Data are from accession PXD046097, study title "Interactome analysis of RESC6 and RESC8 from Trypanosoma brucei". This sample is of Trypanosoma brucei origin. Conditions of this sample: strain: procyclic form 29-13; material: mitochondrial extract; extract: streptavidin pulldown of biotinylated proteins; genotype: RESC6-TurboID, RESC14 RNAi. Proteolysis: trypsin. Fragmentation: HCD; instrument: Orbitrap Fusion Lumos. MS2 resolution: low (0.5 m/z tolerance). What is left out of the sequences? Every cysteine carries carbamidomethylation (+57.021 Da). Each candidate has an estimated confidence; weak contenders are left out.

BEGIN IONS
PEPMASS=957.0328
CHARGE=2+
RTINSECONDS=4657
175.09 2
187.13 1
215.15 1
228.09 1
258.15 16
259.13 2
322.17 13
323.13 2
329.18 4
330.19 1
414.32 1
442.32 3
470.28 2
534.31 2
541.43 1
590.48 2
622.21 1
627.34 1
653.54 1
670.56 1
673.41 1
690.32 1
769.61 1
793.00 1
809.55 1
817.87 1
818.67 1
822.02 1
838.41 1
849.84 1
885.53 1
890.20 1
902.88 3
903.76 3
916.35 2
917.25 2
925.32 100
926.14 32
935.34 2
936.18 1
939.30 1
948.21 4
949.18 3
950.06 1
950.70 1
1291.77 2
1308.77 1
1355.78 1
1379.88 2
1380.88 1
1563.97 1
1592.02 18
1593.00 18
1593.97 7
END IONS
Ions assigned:
  175.09 y1
  322.17 y2
  329.18 b3
  442.32 b4
  534.31 y4
  948.21 precursor-18^2
  1379.88 b12
  1380.88 b12 isotope
  1592.02 b14
  1593.00 b14 isotope
Best match: TLNLVEVLELVRPDM[+15.9949]R, 99%
Mods: oxidation on M15
Calculated mass: 1912.0452 Da
Mass error: +3.1 ppm
Bonds covered: 5 of 15
Taxon: Trypanosoma brucei
Observed mass: 1912.051 Da